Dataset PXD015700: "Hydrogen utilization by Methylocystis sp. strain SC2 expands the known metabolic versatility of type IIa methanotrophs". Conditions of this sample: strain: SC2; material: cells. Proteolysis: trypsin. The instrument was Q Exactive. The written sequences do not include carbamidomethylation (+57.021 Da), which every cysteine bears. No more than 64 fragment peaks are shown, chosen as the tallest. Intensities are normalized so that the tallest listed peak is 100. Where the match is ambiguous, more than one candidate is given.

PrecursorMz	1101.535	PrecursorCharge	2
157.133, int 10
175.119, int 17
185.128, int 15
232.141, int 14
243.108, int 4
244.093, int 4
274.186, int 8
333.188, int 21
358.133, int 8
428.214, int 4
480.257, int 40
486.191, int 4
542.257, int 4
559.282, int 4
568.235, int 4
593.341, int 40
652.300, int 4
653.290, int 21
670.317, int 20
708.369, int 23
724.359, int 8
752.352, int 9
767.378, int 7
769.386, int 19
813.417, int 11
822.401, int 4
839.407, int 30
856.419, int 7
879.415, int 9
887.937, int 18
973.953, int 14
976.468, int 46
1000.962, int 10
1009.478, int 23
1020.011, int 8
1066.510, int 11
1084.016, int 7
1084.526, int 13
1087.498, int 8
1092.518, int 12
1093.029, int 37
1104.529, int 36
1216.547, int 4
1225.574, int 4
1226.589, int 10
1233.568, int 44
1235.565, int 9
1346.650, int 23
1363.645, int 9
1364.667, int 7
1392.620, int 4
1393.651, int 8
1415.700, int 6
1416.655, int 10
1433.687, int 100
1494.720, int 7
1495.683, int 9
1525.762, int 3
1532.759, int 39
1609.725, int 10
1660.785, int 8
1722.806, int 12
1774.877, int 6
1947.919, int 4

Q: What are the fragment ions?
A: 175.119 [y1], 232.141 [y2], 333.188 [y3], 480.257 [y4], 593.341 [y5], 708.369 [y6], 839.407 [y7], 976.468 [y8], 1104.529 [y9], 1233.568 [y10], 1346.650 [y11], 1433.687 [y12], 1532.759 [y13], 1774.877 [y15], 887.937 [y15^2+], 973.953 [y17^2+], 1009.478 [y18^2+], 185.128 [b2], 428.214 [b5], 542.257 [b6], 670.317 [b7], 769.386 [b8], 856.419 [b9], 1226.589 [b12], 1363.645 [b13], 1494.720 [b14], 1609.725 [b15], 1722.806 [b16], 1087.498 [y9-NH3], 1216.547 [y10-NH3], 1416.655 [y12-NH3], 822.401 [y14-NH3^2+], 879.415 [y15-NH3^2+], 1000.962 [y18-NH3^2+], 652.300 [b7-H2O], 653.290 [b7-NH3], 752.352 [b8-NH3], 157.133 [a2], 1092.518 [precursor-H2O^2+], 1093.029 [precursor-NH3^2+], 243.108 [NQ internal], 244.093 [AGD internal], 358.133 [DNQ internal]

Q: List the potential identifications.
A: ALAGDNQVSLEQHMDIFTGR
Conf.: very strong, 99%

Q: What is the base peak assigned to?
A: The ion y12 accounts for m/z 1433.687: the last 12 residues (SLEQHMDIFTGR), charge 1+.

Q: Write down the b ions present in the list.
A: b2, b5, b6, b7, b8, b9, b12, b13, b14, b15 and b16.